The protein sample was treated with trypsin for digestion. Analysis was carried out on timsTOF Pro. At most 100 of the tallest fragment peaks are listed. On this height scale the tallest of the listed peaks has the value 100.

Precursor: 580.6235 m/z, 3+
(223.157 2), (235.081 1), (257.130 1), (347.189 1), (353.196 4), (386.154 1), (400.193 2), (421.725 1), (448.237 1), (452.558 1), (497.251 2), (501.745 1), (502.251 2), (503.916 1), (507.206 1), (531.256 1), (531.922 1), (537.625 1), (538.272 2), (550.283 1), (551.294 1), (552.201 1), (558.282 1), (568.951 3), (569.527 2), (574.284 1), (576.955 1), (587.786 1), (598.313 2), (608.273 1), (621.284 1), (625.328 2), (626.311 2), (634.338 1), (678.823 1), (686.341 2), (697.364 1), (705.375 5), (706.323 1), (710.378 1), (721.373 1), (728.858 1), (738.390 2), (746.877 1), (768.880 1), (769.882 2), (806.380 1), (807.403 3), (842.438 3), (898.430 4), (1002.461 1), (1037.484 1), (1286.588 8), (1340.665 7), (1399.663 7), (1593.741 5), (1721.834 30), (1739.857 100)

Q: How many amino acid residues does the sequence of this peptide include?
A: Peptide length = 14 residues.

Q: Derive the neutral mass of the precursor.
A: Evaluating 3 × (m/z − 1.00728) gives 1738.849 Da.

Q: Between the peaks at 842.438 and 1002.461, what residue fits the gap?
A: With a residue mass of 160.031, cysteine (C) with carbamidomethylation matches the gap of 160.023.

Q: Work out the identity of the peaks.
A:
353.196 y6++
400.193 b3+
421.725 y7++
497.251 b4+
501.745 y8++
502.251 int. HHNI
551.294 y5-NH3+
558.282 y9++
608.273 b5-NH3+
705.375 y6+
721.373 b6-NH3+
738.390 b6+
768.880 b12++
842.438 y7+
898.430 b7+
1002.461 y8+
1286.588 b10+
1340.665 y11+
1399.663 b11+
1593.741 b13+
1739.857 precursor+

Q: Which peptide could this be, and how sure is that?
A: QRDPQLC(+57.02)HHNIHGK [99%]

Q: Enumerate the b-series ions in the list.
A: b3, b4, b6, b7, b10, b11, b12 and b13.

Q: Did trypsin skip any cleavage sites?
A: 1 left uncut: after R2.